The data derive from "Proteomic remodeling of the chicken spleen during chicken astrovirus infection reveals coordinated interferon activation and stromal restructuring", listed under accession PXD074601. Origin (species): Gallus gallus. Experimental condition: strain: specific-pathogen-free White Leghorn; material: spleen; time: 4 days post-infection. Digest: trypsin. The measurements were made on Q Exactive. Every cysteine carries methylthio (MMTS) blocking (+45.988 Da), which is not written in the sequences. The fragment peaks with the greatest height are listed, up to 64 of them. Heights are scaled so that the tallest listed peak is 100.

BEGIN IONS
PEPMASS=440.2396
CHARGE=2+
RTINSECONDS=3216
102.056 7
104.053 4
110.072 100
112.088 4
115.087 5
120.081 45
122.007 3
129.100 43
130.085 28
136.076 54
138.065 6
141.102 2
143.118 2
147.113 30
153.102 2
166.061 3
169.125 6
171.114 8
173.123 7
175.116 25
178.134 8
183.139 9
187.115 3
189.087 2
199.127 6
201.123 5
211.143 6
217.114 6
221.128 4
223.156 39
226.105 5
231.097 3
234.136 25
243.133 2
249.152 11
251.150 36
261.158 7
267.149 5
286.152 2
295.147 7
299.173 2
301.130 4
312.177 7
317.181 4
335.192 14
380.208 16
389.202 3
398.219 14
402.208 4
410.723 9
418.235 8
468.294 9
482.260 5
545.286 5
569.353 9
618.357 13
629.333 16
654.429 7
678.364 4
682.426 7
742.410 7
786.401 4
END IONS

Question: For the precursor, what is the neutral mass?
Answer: (m/z − 1.00728) × 2 = 878.465 Da.

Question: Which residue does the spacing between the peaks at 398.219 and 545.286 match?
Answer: Subtraction gives 147.067, which matches the residue mass of phenylalanine (F) (147.068).

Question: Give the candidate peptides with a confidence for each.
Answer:
1. HLFFTSK: 98%

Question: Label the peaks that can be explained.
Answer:
110.072 imm. H
120.081 imm. F
130.085 y1-NH3
147.113 y1
189.087 internal-TS
223.156 a2
251.150 b2
261.158 internal-LF
317.181 y3-H2O
335.192 y3
380.208 b3-H2O
398.219 b3
482.260 y4
545.286 b4
629.333 y5
742.410 y6

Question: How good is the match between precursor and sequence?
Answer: The m/z should be 440.2398 in theory, so the error is -0.4 ppm.